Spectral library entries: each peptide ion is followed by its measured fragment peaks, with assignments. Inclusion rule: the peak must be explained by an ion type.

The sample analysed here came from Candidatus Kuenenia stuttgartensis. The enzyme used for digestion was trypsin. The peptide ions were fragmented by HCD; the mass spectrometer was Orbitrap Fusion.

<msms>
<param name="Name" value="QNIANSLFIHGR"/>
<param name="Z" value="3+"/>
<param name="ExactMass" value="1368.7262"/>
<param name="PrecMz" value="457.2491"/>
<masses>120.082 173.130 175.120 183.114 185.105 186.089 200.141 201.125 202.084 225.100 226.084 228.136 232.142 241.647 243.110 251.152 255.110 273.121 315.169 315.181 338.184 339.168 352.175 369.202 371.724 398.221 409.222 415.240 482.286 507.781 523.266 610.298 612.329 629.356 723.383 742.441 829.473 870.453 943.517 1014.555</masses>
<heights>281 77 148 46 116 68 111 63 63 110 132 50 389 63 85 42 73 67 52 96 65 95 99 583 40 46 66 55 570 51 117 180 48 999 61 196 184 42 88 82</heights>
<ann>"F immonium" "int SL-CO" "y1" "int SL-H2O" "y3++" "int AN" "int NI-CO" "int SL" "int NS" "b2-H2O" "b2-NH3" "int NI" "y2" "y4++" "b2" "int IH" "int ANS-H2O" "int ANS" "int NSL" "y5++" "b3-H2O" "b3-NH3" "y3-NH3" "y3" "y6++" "int FIH" "b4-H2O" "y7++" "y4" "y9++" "b5-H2O" "b6-H2O" "y5-NH3" "y5" "b7-H2O" "y6" "y7" "b8-H2O" "y8" "y9"</ann>
</msms>
Posterior probability: 99%

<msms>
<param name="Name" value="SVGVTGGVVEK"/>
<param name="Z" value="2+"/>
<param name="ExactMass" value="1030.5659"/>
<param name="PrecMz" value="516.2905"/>
<masses>129.103 159.114 187.109 244.131 258.146 276.157 375.226 463.771 588.338 639.350 657.360 689.387 756.429 788.455 845.477</masses>
<heights>999 436 132 109 27 33 57 51 78 116 192 242 61 35 424</heights>
<ann>"y1-H2O" "a2" "b2" "b3" "y2-H2O" "y2" "y3" "y10-H2O++" "y6" "b8-H2O" "b8" "y7" "b9" "y8" "y9"</ann>
</msms>
Posterior probability: 99%

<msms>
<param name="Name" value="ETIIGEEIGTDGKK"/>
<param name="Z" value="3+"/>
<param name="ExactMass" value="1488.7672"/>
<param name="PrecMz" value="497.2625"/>
<masses>129.103 130.087 141.067 147.114 159.077 171.114 186.125 187.072 187.145 189.088 197.130 199.182 203.104 213.088 215.140 217.083 227.177 231.099 259.094 300.157 316.116 326.173 332.231 344.184 401.205 415.226 424.232 429.200 447.258 479.748 488.753 508.259 517.264 548.307 573.807 587.318 605.329 630.350 700.402 718.413 829.445 847.457 976.501 1015.511 1033.521 1146.607</masses>
<heights>141 40 86 93 163 73 69 378 66 64 43 192 69 146 87 92 44 83 45 63 309 150 189 43 47 142 41 113 81 82 41 54 430 109 237 109 999 40 40 427 103 279 54 57 426 44</heights>
<ann>"y1-H2O" "y1-NH3" "int GT-H2O" "y1" "int GT" "int IG" "int GK" "int GE" "int TI-CO" "int TD-CO" "int TI-H2O" "int II-CO" "a2" "b2-H2O" "int TI" "int TD" "int II" "b2" "int EE" "int IGE" "int GEE" "b3-H2O" "y3" "b3" "int EIGT" "y8-H2O++" "y8++" "int IGEE" "y4" "y9-H2O++" "y9++" "y10-H2O++" "y10++" "y5" "y11++" "y6-H2O" "y6" "y12++" "y7-H2O" "y7" "y8-H2O" "y8" "y9" "y10-H2O" "y10" "y11"</ann>
</msms>
Posterior probability: 99%